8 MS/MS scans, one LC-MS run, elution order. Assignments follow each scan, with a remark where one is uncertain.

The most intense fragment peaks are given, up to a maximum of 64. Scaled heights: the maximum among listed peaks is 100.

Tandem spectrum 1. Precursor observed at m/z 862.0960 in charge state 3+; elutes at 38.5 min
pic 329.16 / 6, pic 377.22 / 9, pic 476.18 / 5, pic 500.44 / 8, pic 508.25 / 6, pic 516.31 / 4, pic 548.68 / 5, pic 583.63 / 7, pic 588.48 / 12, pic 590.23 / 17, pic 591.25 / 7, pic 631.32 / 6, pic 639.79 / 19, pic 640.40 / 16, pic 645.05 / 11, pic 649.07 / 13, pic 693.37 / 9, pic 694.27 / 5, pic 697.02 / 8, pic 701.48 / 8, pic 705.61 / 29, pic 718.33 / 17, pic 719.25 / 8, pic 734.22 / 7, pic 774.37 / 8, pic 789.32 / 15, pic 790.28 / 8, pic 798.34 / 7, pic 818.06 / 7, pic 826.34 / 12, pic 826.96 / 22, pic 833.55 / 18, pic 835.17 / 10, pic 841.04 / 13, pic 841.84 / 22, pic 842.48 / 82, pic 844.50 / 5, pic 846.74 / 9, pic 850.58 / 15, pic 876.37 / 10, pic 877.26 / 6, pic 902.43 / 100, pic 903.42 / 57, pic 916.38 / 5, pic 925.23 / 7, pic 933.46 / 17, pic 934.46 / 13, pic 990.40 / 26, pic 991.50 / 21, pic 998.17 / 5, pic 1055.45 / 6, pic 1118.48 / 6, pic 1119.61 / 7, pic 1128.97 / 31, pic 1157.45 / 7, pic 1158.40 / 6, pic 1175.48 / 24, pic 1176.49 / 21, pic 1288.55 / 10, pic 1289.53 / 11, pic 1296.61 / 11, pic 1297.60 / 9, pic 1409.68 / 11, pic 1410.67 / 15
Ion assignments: 329.16 -> y3, 476.18 -> y4, 500.44 -> b8²⁺, 516.31 -> b3, 588.48 -> y12²⁺, 590.23 -> y5, 591.25 -> y5 M+1, 645.05 -> y13²⁺, 701.48 -> y14²⁺, 705.61 -> b12²⁺, 718.33 -> y6, 719.25 -> y6 M+1, 774.37 -> b6, 789.32 -> y7, 790.28 -> y7 M+1, 798.34 -> b14²⁺, 826.34 -> b15²⁺, 841.84 -> y17²⁺, 876.37 -> y8, 877.26 -> y8 M+1, 902.43 -> b7, 903.42 -> b7 M+1, 916.38 -> y9-NH3, 933.46 -> y9, 934.46 -> y9 M+1, 990.40 -> y10, 998.17 -> b19²⁺, 1055.45 -> b20²⁺, 1118.48 -> y11, 1119.61 -> b21-H2O²⁺, 1128.97 -> b21²⁺, 1175.48 -> y12, 1176.49 -> y12 M+1, 1288.55 -> y13, 1296.61 -> b11, 1297.60 -> b11 M+1, 1409.68 -> b12
Rank 1: (+229.16)-SQASGNQPPSILGQGGSAQNM(+15.99)GPR (confidence 0.99)
Theoretical neutral mass: 2583.2663 Da
Error: -0.0 ppm
Share of listed intensity explained: 62%
Bonds covered: 16 of 23
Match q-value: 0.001
From protein: Nuclear receptor coactivator 5 (NCOA5, Q9HCD5)
Protein positions: 477-500
Species: Homo sapiens
Precursor neutral mass: 2583.266 Da

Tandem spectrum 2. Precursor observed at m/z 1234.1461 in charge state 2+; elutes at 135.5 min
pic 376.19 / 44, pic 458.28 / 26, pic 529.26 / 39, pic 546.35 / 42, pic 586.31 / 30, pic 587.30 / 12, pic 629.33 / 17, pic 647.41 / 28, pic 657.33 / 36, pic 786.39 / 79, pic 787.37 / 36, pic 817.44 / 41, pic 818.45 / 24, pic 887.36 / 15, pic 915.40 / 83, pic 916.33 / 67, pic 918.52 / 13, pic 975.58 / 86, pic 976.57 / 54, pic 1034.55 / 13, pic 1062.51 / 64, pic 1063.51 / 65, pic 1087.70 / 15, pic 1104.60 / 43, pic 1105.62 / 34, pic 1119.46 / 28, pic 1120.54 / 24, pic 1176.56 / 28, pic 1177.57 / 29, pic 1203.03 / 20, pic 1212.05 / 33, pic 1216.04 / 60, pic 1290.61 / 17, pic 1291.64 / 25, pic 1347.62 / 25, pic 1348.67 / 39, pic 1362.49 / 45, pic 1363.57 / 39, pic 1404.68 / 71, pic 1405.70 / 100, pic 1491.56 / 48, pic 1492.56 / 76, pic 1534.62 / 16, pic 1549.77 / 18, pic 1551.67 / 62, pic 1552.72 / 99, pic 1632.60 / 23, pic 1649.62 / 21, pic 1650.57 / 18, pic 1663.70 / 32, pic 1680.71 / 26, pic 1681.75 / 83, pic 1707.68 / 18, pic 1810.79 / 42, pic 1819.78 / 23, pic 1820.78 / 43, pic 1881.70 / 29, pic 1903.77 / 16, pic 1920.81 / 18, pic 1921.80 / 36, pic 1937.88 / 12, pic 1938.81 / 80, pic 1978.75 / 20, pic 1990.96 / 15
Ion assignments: 376.19 -> y1, 458.28 -> b2, 529.26 -> b3, 546.35 -> y3, 586.31 -> b4, 587.30 -> b4 M+1, 629.33 -> a5 or y4-H2O, 647.41 -> y4, 657.33 -> b5, 786.39 -> b6, 787.37 -> b6 M+1, 817.44 -> y6, 818.45 -> y6 M+1, 887.36 -> a7, 915.40 -> b7, 918.52 -> y7, 975.58 -> y8, 976.57 -> y8 M+1, 1034.55 -> a8, 1062.51 -> b8, 1104.60 -> y9, 1105.62 -> y9 M+1, 1119.46 -> b9, 1120.54 -> b9 M+1, 1176.56 -> b10, 1290.61 -> y11, 1347.62 -> y12, 1362.49 -> b12, 1363.57 -> b12 M+1, 1404.68 -> y13, 1491.56 -> b13, 1551.67 -> y14, 1649.62 -> b15, 1650.57 -> b15 M+1, 1680.71 -> y15, 1819.78 -> b17, 1920.81 -> b18, 1937.88 -> y18, 1990.96 -> y19-H2O
Rank 1: (+229.16)-DLAGAEEFGGGEEGTGLTGIK(+229.16) as its M+1 isotope (confidence 0.99)
Theoretical neutral mass: 2465.2691 Da
Share of listed intensity explained: 56%
Bonds covered: 16 of 20
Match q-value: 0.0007
From protein: Box C/D snoRNA protein 1 (ZNHIT6, Q9NWK9)
Protein positions: 35-55
Species: Homo sapiens
Precursor neutral mass: 2466.278 Da (M+1 peak)

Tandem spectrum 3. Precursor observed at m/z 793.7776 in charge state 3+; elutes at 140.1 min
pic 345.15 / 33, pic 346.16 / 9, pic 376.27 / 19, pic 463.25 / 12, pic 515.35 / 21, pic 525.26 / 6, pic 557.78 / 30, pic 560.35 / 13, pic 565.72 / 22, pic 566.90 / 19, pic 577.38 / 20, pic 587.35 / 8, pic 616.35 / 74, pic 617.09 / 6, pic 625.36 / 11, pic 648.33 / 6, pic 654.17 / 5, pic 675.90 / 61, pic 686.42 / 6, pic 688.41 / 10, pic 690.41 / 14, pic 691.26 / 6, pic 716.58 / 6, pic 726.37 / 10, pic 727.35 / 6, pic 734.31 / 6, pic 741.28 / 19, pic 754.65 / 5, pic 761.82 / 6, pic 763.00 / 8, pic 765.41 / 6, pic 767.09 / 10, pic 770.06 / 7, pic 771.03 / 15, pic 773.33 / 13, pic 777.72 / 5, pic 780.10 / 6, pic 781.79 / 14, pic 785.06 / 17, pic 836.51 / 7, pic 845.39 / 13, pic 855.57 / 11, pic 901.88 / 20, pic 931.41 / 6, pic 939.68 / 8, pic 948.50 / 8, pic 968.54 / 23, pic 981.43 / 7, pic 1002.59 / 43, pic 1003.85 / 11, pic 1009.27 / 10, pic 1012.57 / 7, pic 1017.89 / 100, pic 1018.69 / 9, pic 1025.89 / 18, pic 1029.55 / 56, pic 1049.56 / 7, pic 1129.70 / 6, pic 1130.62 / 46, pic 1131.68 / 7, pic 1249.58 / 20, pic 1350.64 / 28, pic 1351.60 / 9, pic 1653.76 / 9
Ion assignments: 376.27 -> y1, 463.25 -> y2, 515.35 -> y7²⁺, 525.26 -> b8²⁺, 560.35 -> y3-NH3, 565.72 -> y8²⁺, 577.38 -> y3, 616.35 -> b10-H2O²⁺, 625.36 -> b10²⁺, 675.90 -> b11²⁺, 688.41 -> b5, 690.41 -> y4, 691.26 -> y4 M+1, 716.58 -> y11²⁺, 780.10 -> b13-H2O²⁺, 836.51 -> b14-H2O²⁺, 845.39 -> b14²⁺, 901.88 -> b15²⁺, 931.41 -> b7-NH3, 948.50 -> b7, 1002.59 -> b17²⁺, 1012.57 -> y7-NH3, 1029.55 -> y7, 1049.56 -> b8, 1130.62 -> y8, 1131.68 -> y8 M+1, 1249.58 -> b10, 1350.64 -> b11, 1351.60 -> b11 M+1
Rank 1: (+229.16)-LSGSNPYTTVTPQ(+0.98)IINSK(+229.16) (confidence 0.85)
Theoretical neutral mass: 2378.3099 Da
Error: +0.5 ppm
Share of listed intensity explained: 54%
Bonds covered: 9 of 17
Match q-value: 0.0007
From protein: Alpha-actinin-4 (ACTN4, O43707)
Protein positions: 605-622
Species: Homo sapiens
Precursor neutral mass: 2378.311 Da

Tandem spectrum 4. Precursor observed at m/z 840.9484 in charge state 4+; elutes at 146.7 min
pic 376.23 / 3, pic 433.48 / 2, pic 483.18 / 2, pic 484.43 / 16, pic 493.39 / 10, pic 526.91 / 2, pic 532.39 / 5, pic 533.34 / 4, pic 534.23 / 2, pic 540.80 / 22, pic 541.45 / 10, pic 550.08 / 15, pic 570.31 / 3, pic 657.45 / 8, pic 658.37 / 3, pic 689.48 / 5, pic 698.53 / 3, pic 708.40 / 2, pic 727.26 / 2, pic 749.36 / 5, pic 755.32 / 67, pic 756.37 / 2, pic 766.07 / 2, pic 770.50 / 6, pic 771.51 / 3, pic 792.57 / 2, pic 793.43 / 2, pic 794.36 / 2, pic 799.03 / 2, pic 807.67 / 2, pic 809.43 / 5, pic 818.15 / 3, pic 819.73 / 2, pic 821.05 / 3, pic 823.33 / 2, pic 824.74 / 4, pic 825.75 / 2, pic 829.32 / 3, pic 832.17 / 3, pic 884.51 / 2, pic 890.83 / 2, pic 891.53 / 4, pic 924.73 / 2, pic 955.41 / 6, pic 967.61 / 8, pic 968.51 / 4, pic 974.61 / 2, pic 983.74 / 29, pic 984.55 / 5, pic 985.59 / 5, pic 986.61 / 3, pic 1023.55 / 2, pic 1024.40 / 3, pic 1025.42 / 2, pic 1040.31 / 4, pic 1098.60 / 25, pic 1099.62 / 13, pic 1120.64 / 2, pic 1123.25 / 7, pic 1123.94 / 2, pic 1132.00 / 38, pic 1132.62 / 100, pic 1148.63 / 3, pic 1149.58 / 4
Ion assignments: 493.39 -> b7²⁺, 550.08 -> b8²⁺, 657.45 -> b4, 658.37 -> b4 M+1, 755.32 -> y23³⁺, 799.03 -> y16²⁺, 829.32 -> y8, 967.61 -> b7-H2O, 983.74 -> y20²⁺, 985.59 -> b7, 986.61 -> b7 M+1, 1098.60 -> b8, 1099.62 -> b8 M+1, 1132.00 -> y23²⁺
Rank 1: (+229.16)-LVNTLNTIPSLGQSPGPVVVSNN(+0.98)SSAHGSQR (confidence 0.45); (+229.16)-LVNTLNTIPSLGQSPGPVVVSN(+0.98)NSSAHGSQR (confidence 0.30)
Localization is not certain.
Precursor neutral mass: 3359.764 Da

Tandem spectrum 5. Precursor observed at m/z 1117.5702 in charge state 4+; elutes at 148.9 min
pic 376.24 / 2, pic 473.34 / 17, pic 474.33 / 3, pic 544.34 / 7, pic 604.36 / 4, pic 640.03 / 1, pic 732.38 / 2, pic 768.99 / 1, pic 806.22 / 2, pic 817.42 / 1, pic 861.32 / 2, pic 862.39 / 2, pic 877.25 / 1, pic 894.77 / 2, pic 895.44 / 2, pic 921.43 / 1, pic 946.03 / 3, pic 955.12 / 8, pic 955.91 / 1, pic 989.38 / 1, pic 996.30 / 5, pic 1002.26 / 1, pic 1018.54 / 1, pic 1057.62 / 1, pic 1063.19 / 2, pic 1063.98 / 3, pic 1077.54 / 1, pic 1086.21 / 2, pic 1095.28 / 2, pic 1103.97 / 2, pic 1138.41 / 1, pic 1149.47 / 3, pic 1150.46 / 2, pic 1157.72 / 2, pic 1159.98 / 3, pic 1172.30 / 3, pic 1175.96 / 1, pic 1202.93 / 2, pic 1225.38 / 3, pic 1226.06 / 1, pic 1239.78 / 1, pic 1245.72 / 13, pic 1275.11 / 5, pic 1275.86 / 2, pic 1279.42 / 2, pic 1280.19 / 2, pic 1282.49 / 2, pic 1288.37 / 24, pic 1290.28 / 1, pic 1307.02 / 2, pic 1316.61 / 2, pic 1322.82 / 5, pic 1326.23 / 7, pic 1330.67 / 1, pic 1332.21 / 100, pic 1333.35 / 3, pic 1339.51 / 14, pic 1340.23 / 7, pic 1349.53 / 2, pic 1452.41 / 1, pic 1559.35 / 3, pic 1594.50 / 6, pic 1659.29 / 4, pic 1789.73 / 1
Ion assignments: 473.34 -> y2, 474.33 -> y2 M+1, 604.36 -> y3, 861.32 -> y5, 955.12 -> b16²⁺, 1103.97 -> b19²⁺, 1149.47 -> y7, 1150.46 -> y7 M+1, 1159.98 -> b31³⁺, 1245.72 -> b33³⁺, 1275.11 -> b23²⁺, 1279.42 -> y21²⁺, 1288.37 -> b34³⁺, 1332.21 -> b35³⁺, 1339.51 -> b24²⁺, 1559.35 -> b28²⁺, 1659.29 -> b30²⁺
Rank 1: (+229.16)-SHGQHTSLPLTFTN(+0.98)SAPTVSGVVEPQTLAEC(+57.02)QEQMPK(+229.16) as its M+1 isotope (confidence 0.45); (+229.16)-SHGQHTSLPLTFTNSAPTVSGVVEPQTLAEC(+57.02)QEQMPK(+229.16) as its M+2 isotope (confidence 0.30); (+229.16)-SHGQHTSLPLTFTNSAPTVSGVVEPQ(+0.98)TLAEC(+57.02)QEQMPK(+229.16) as its M+1 isotope (confidence 0.10)
Either deamidation, or the instrument picked a heavier isotope.
From protein: NEDD4-binding protein 2 (N4BP2, Q86UW6)
Protein positions: 968-1004
Species: Homo sapiens
Precursor neutral mass: 4466.252 Da (M+1 peak)

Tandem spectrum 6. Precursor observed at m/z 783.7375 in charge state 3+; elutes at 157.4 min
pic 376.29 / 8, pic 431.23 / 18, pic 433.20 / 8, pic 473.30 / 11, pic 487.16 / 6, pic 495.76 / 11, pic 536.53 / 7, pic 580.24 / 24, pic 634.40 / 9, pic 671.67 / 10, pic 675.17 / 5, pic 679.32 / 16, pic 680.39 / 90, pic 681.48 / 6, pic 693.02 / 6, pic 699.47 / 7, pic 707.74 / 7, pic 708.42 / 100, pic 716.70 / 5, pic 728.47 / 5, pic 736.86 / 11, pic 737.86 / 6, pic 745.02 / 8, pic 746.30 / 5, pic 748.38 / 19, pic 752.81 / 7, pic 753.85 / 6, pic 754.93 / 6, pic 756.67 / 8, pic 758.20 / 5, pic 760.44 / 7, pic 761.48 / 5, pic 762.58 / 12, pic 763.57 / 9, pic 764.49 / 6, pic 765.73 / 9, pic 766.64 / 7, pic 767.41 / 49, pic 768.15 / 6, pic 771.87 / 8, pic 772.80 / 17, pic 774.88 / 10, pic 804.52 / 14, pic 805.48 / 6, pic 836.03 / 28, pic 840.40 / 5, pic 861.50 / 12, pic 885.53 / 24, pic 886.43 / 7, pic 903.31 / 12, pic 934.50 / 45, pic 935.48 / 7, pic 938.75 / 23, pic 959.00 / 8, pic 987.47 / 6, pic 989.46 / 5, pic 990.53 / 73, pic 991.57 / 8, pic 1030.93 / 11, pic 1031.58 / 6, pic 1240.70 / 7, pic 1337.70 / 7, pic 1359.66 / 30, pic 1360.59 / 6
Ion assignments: no assignments
Rank 1: no confident match
Precursor neutral mass: 2348.191 Da

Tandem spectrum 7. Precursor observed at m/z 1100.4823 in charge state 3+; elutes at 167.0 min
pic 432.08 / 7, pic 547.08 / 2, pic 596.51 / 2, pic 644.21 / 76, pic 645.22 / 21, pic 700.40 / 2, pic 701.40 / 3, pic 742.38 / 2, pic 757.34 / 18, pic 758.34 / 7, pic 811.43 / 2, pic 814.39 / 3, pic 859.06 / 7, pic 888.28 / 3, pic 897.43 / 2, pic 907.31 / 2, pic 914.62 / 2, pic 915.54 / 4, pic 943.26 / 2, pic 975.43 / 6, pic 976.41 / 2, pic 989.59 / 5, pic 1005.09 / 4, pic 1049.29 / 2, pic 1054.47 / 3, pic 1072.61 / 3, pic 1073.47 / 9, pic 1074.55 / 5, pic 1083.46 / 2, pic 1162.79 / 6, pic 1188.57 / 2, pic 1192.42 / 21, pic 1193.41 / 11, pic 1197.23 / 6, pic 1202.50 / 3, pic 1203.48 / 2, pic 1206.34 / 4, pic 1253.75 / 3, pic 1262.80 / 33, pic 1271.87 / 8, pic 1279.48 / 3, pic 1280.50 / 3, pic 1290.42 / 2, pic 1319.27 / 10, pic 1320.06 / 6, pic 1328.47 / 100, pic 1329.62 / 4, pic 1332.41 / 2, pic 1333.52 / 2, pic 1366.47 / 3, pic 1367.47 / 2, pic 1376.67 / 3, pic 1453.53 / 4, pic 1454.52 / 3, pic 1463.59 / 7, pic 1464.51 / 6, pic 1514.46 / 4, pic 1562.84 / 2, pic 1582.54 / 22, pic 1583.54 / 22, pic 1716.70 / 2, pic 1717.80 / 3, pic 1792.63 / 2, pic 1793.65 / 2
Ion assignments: 432.08 -> y3, 644.21 -> y5, 645.22 -> y5 M+1, 757.34 -> y6, 758.34 -> y6 M+1, 859.06 -> y15²⁺, 907.31 -> b5, 975.43 -> y8, 976.41 -> y8 M+1, 1005.09 -> b15²⁺, 1192.42 -> b7, 1193.41 -> b7 M+1, 1253.75 -> y22²⁺, 1262.80 -> b20-H2O²⁺, 1271.87 -> b20²⁺, 1279.48 -> b8, 1290.42 -> y11, 1319.27 -> b21-H2O²⁺, 1328.47 -> b21²⁺, 1366.47 -> b9, 1367.47 -> b9 M+1, 1376.67 -> b22²⁺, 1453.53 -> b10, 1454.52 -> b10 M+1, 1582.54 -> b11, 1583.54 -> b11 M+1, 1716.70 -> y15, 1792.63 -> b13, 1793.65 -> b13 M+1
Rank 1: (+229.16)-ENC(+57.02)C(+57.02)NWVSSSEPLDTSVESMLPDC(+57.02)PR as its M+1 isotope (confidence 0.60); (+229.16)-EN(+0.98)C(+57.02)C(+57.02)NWVSSSEPLDTSVESMLPDC(+57.02)PR (confidence 0.10)
Either deamidation, or the instrument picked a heavier isotope.
Precursor neutral mass: 3298.425 Da (M+1 peak)

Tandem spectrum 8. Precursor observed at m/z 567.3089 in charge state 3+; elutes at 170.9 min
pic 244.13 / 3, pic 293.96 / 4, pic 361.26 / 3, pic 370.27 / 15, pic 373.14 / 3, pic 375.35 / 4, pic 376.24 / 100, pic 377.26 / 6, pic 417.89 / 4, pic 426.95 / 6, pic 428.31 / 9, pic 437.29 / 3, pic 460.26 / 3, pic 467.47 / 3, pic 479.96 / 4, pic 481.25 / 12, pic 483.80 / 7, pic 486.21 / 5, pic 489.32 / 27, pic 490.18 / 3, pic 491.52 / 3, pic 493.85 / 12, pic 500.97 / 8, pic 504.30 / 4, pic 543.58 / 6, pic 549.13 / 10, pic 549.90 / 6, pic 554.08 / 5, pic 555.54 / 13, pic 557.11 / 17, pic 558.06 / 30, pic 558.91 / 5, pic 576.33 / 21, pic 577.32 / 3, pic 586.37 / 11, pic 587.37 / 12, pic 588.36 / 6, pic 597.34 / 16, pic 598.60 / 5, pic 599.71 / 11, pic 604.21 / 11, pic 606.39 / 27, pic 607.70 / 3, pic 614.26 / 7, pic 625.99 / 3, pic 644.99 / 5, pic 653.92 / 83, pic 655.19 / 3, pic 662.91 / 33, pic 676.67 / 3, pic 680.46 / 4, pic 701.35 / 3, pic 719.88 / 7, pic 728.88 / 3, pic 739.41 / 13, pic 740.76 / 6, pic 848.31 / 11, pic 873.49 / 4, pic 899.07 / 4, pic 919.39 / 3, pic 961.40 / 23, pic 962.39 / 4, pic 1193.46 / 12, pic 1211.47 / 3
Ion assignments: 244.13 -> b2, 370.27 -> y4²⁺, 373.14 -> b3, 376.24 -> y1, 377.26 -> y1 M+1, 481.25 -> b8²⁺, 486.21 -> b4, 489.32 -> y2, 490.18 -> y2 M+1, 576.33 -> y3, 577.32 -> y3 M+1, 606.39 -> b10²⁺, 614.26 -> b5, 653.92 -> b11-H2O²⁺, 662.91 -> b11²⁺, 701.35 -> b6, 728.88 -> y10²⁺, 739.41 -> y4, 848.31 -> b7, 961.40 -> b8, 962.39 -> b8 M+1, 1193.46 -> b10-H2O, 1211.47 -> b10
Rank 1: NEEIQSFIYSLK(+229.16) (confidence 0.99)
Theoretical neutral mass: 1698.9031 Da
Error: +1.0 ppm
Share of listed intensity explained: 60%
Bonds covered: 10 of 11
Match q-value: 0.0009
From protein: Fibronectin type III and SPRY domain-containing protein 1 (FSD1, Q9BTV5)
Protein positions: 19-30
Species: Homo sapiens
Precursor neutral mass: 1698.905 Da

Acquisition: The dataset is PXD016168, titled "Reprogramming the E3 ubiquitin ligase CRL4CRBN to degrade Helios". The sample originates from Homo sapiens. Recorded for this sample: run type: fraction series; strain: Jurkat; material: cells; health: T-cell acute lymphoblastic leukemia cell line; time: 4 hours; tmt channels: vehicle (DMSO) x3, ALV1 1 µM, ALV2 1 µM; fraction: 1. Cleavage enzyme: trypsin. Spectra were recorded on Orbitrap Fusion Lumos using CID fragmentation. Fragment tolerance: 0.5 m/z.